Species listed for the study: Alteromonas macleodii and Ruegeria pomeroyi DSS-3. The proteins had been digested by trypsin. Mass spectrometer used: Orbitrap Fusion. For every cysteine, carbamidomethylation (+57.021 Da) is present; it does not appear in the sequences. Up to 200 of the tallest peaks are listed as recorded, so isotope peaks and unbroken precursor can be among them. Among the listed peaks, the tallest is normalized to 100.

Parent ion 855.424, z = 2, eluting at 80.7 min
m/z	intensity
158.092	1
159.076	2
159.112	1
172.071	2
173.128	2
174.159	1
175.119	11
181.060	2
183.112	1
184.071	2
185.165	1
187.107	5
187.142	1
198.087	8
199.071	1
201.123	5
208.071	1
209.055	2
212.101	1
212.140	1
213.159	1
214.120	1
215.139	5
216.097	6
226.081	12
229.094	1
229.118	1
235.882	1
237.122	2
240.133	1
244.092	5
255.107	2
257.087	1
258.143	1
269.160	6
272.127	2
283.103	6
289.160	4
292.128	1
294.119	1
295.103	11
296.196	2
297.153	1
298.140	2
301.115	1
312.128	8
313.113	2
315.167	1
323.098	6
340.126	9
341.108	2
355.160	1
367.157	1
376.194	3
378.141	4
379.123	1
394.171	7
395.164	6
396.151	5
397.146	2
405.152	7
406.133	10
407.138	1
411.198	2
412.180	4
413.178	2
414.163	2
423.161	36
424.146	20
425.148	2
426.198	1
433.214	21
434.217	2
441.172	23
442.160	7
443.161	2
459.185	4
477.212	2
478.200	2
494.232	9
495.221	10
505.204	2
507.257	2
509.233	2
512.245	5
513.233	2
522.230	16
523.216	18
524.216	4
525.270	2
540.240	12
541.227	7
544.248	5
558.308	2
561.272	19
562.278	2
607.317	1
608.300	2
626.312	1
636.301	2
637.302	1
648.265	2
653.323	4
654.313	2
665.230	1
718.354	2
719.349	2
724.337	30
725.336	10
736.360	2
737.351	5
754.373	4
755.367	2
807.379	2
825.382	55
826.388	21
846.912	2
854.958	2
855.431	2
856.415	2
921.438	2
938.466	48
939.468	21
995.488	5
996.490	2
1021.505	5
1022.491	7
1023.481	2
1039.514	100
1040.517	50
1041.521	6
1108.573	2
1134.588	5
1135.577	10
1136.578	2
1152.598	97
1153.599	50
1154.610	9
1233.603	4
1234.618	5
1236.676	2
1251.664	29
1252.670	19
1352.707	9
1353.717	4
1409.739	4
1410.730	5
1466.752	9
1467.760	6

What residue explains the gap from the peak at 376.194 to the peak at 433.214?
Subtraction gives 57.020, which matches the residue mass of glycine (G) (57.021).

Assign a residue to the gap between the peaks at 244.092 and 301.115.
Gap: 57.023 | Match: glycine (G) | Residue mass: 57.021

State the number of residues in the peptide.
16 residues long.

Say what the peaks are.
175.119: y1, 289.160: y2, 376.194: y3, 433.214: y4, 561.272: y5, 724.337: y6, 825.382: y7, 938.466: y8, 1039.514: y9, 1152.598: y10, 1251.664: y11, 1352.707: y12, 1409.739: y13, 1466.752: y14, 244.092: b2, 301.115: b3, 459.185: b5, 158.092: y1-17, 544.248: y5-17, 807.379: y7-18, 921.438: y8-17, 1021.505: y9-18, 1022.491: y9-17, 1134.588: y10-18, 1135.577: y10-17, 226.081: b2-18, 283.103: b3-18, 340.126: b4-18, 341.108: b4-17, 441.172: b5-18, 442.160: b5-17, 540.240: b6-18, 541.227: b6-17, 653.323: b7-18, 654.313: b7-17, 754.373: b8-18, 216.097: a2, 846.912: precursor-17^2, 159.076: int(GT), 172.071: int(NG), 173.128: int(TV-28), 183.112: int(TV-18), 185.165: int(VL-28), 187.142: int(LT-28), 201.123: int(TV), 213.159: int(VL), 215.139: int(LT), 229.094: int(NGG), 240.133: int(GTV-18), 258.143: int(GTV), 292.128: int(YQ), 315.167: int(GGTV), 434.217: y4 iso1, 443.161: b5-17 iso1, 562.278: y5 iso1, 725.336: y6 iso1, 826.388: y7 iso1, 939.468: y8 iso1, 1040.517: y9 iso1, 1041.521: y9 iso2, 1136.578: y10-17 iso1, 1153.599: y10 iso1, 1154.610: y10 iso2, 1252.670: y11 iso1, 1353.717: y12 iso1, 1410.730: y13 iso1, 1467.760: y14 iso1

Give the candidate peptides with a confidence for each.
ENGGTVLTLTYQGSNR - 99%

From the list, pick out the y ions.
y1, y2, y3, y4, y5, y6, y7, y8, y9, y10, y11, y12, y13 and y14.

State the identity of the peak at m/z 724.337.
mz=724.337; ion=y6; description=the last 6 residues (YQGSNR), charge 1+

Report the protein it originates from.
Enoyl-[acyl-carrier-protein] reductase [NADH] (fabI-3, Q5LKE2, Ruegeria pomeroyi), residues 137 to 152.